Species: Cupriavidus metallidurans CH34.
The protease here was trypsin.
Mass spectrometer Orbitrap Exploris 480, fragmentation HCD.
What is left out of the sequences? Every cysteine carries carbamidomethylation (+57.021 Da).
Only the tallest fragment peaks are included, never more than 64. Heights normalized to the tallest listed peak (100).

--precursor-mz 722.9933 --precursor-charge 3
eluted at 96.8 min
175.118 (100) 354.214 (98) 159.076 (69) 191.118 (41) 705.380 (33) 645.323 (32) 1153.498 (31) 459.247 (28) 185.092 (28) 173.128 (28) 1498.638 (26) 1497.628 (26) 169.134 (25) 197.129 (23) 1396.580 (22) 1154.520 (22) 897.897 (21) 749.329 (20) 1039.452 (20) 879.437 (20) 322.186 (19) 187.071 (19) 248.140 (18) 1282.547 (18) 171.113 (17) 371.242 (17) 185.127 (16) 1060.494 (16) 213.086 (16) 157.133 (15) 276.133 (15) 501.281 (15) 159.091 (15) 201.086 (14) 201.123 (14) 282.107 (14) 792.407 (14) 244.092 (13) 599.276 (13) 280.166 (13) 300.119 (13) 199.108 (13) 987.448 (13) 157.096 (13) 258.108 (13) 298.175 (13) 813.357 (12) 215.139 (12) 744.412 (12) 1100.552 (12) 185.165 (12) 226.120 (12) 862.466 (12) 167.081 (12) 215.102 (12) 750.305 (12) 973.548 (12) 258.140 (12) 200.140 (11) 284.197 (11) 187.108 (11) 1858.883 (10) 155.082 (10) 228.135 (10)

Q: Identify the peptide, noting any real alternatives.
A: SAVDPSLTNENCSFWHFR (confidence 99%)

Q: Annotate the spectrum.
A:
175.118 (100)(y1) 354.214 (98)(unknown) 159.076 (69)(b2) 191.118 (41)(unknown) 705.380 (33)(unknown) 645.323 (32)(y4) 1153.498 (31)(y8) 459.247 (28)(y3) 185.092 (28)(unknown) 173.128 (28)(unknown) 1498.638 (26)(y11 iso1) 1497.628 (26)(y11) 169.134 (25)(unknown) 197.129 (23)(unknown) 1396.580 (22)(y10) 1154.520 (22)(unknown) 897.897 (21)(y14 2+) 749.329 (20)(unknown) 1039.452 (20)(y7) 879.437 (20)(unknown) 322.186 (19)(y2) 187.071 (19)(unknown) 248.140 (18)(unknown) 1282.547 (18)(y9) 171.113 (17)(unknown) 371.242 (17)(unknown) 185.127 (16)(unknown) 1060.494 (16)(unknown) 213.086 (16)(unknown) 157.133 (15)(unknown) 276.133 (15)(unknown) 501.281 (15)(unknown) 159.091 (15)(imm W) 201.086 (14)(unknown) 201.123 (14)(unknown) 282.107 (14)(DPS-H2O internal) 792.407 (14)(unknown) 244.092 (13)(unknown) 599.276 (13)(unknown) 280.166 (13)(PSL-H2O internal) 300.119 (13)(DPS internal) 199.108 (13)(unknown) 987.448 (13)(unknown) 157.096 (13)(unknown) 258.108 (13)(unknown) 298.175 (13)(PSL internal) 813.357 (12)(unknown) 215.139 (12)(unknown) 744.412 (12)(unknown) 1100.552 (12)(unknown) 185.165 (12)(unknown) 226.120 (12)(unknown) 862.466 (12)(unknown) 167.081 (12)(unknown) 215.102 (12)(unknown) 750.305 (12)(unknown) 973.548 (12)(unknown) 258.140 (12)(unknown) 200.140 (11)(unknown) 284.197 (11)(unknown) 187.108 (11)(unknown) 1858.883 (10)(unknown) 155.082 (10)(unknown) 228.135 (10)(unknown)

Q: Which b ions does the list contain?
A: b2.

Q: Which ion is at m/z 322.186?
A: It is y2 at m/z 322.186: the last 2 residues (FR), charge 1+.

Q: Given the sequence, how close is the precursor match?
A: The theoretical m/z is 722.9936, which gives an error of -0.4 ppm.

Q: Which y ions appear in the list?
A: y1, y2, y3, y4, y7, y8, y9, y10, y11 and y14.